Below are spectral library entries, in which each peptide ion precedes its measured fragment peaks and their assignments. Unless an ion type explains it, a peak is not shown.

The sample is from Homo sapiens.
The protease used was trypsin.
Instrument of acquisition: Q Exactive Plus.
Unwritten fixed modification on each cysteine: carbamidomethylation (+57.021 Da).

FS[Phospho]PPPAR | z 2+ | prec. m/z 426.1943
120.081	977	imm(F)
175.119	92	y1
343.208	149	y3
377.204	91	precursor-H3PO4 2+
440.261	999	y4
537.314	96	y5
Estimated confidence: very strong, 99%

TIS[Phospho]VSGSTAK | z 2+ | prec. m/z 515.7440
130.085	30	y1-NH3
147.112	57	y1
187.144	999	a2
215.139	120	b2
218.150	48	y2
284.159	132	b3-H3PO4
319.197	59	y3
359.689	68	y8-H3PO4 2+
383.227	29	b4-H3PO4
416.231	57	y9-H3PO4 2+
463.251	87	y5
550.282	330	y6
649.349	130	y7
718.371	683	y8-H3PO4
816.349	125	y8
Estimated confidence: very strong, 99%